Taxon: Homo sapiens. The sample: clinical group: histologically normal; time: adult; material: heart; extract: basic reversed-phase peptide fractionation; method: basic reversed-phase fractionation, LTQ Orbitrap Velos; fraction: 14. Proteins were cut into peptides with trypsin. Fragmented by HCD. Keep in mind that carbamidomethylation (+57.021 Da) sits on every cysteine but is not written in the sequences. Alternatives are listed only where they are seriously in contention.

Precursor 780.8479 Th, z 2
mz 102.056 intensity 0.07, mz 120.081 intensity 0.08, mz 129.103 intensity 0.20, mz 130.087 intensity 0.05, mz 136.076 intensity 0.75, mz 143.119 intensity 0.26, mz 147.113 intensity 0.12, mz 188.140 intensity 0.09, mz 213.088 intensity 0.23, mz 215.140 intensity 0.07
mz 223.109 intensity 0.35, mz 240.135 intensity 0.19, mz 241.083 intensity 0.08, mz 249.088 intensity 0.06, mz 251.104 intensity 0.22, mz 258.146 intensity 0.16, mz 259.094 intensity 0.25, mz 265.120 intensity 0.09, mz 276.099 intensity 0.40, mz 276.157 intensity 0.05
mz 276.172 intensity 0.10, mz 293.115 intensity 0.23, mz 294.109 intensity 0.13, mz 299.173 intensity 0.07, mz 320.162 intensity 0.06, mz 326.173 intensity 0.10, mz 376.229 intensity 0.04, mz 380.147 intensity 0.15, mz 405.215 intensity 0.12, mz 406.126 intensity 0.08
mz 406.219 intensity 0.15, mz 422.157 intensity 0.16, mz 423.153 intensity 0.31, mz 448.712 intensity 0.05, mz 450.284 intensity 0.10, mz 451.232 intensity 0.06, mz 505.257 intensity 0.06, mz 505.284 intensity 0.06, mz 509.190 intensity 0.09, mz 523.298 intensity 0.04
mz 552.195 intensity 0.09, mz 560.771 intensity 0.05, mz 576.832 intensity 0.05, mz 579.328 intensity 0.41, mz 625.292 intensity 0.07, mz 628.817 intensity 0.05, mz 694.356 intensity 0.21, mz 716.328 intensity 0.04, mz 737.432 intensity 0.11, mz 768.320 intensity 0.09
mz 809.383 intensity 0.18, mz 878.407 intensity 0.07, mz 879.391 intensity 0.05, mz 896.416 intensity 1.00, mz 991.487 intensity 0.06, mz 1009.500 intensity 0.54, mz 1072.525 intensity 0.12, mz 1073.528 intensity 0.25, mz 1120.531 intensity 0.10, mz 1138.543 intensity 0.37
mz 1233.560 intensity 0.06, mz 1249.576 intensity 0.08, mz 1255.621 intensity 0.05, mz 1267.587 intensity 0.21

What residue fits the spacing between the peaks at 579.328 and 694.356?
They sit 115.028 apart, and that matches aspartate (D) (residue mass 115.027).

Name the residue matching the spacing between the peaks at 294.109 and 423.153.
The gap is 129.044, which matches glutamate (E), residue mass 129.043.

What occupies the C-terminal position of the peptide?
The residue is lysine (K).

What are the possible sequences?
[Carbamyl]-SYEEISDDERFK
Confidence in the match: very strong, 99%

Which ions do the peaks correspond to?
147.113: y1
450.284: y3
579.328: y4
694.356: y5
809.383: y6
896.416: y7
448.712: y7++
1009.500: y8
505.257: y8++
1138.543: y9
1267.587: y10
294.109: b2
423.153: b3
552.195: b4
129.103: y1-H2O
130.087: y1-NH3
276.172: y2-H2O
878.407: y7-H2O
879.391: y7-NH3
991.487: y8-H2O
1120.531: y9-H2O
560.771: y9-H2O++
1249.576: y10-H2O
625.292: y10-H2O++
276.099: b2-H2O
241.083: internal-EE-H2O
259.094: internal-EE
265.120: internal-YE-CO
293.115: internal-YE
422.157: internal-YEE
102.056: imm. E
120.081: imm. F
136.076: imm. Y

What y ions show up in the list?
y1, y3, y4, y5, y6, y7, y8, y9 and y10.